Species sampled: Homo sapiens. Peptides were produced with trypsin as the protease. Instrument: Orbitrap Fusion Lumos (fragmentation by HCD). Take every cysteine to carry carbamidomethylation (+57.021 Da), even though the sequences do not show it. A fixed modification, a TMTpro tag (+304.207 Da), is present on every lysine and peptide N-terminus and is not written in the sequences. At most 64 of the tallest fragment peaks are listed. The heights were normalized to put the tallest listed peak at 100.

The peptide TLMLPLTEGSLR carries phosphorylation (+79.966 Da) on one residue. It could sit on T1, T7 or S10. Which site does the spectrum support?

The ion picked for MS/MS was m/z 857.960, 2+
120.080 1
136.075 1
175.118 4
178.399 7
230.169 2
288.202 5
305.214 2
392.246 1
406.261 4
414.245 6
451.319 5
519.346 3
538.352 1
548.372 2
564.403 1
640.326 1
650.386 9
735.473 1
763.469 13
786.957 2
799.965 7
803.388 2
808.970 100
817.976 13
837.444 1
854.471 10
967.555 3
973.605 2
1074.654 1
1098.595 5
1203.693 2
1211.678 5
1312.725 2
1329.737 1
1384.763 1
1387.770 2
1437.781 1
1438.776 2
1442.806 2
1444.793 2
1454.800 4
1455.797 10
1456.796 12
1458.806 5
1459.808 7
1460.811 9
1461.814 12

The location is S10: TLMLPLTEGS[Phospho]LR. Ion(s) b7 at 1074.654 and b8 at 1203.693: match for S10, no match for T7. b1 at 406.261, b3 at 650.386 and b4 at 763.469 will fit S10 but will not fit T1.

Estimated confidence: 99%
Fragment ions: 175.12 -> y1; 288.20 -> y2; 305.21 -> cleaved tag; 406.26 -> b1; 414.25 -> y4-H3PO4; 519.35 -> b2; 650.39 -> b3; 735.47 -> a4; 763.47 -> b4; 808.97 -> precursor-H3PO4++; 854.47 -> y8-H3PO4; 967.56 -> y9-H3PO4; 973.61 -> b6; 1074.65 -> b7; 1098.60 -> y10-H3PO4; 1203.69 -> b8; 1211.68 -> y11-H3PO4; 1329.74 -> b10-H3PO4